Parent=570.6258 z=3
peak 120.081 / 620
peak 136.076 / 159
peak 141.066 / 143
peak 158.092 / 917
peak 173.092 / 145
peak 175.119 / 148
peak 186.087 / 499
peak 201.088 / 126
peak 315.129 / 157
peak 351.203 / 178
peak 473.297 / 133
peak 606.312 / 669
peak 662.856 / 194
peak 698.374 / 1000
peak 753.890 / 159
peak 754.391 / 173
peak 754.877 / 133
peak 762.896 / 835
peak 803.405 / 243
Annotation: 698.374 [y12++] | 158.092 [a2] | 762.896 [y13++] | 606.312 [y10++] | 120.081 [immonium F] | 186.087 [b2] | 662.856 [y11++] | 351.203 [y6++] | 754.391 [y13-H2O++ isotope] | 753.890 [y13-H2O++] | 315.129 [b3] | 175.119 [y1] | 173.092 [int AE-CO] | 473.297 [y4] | 201.088 [int AE]
Sequence: NAEALSFFELDAARR
Match probability: 99%
Modifications: none; Molecular formula: C75H116N22O24; Error: +1.3 ppm; Share of listed intensity explained: 90%; From protein: Soluble lytic murein transglycosylase SdpA (sdpA, A0A0H3C7P1); Taxon: Caulobacter vibrioides

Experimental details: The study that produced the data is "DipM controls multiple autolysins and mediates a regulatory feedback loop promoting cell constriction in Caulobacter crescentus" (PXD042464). The sample comes from Caulobacter vibrioides. The sample: strain: NA1000 derivative; material: cells; extract: anti-FLAG co-immunoprecipitation after formaldehyde crosslinking. The peptides result from digestion with trypsin. These are HCD spectra acquired on Q Exactive Plus.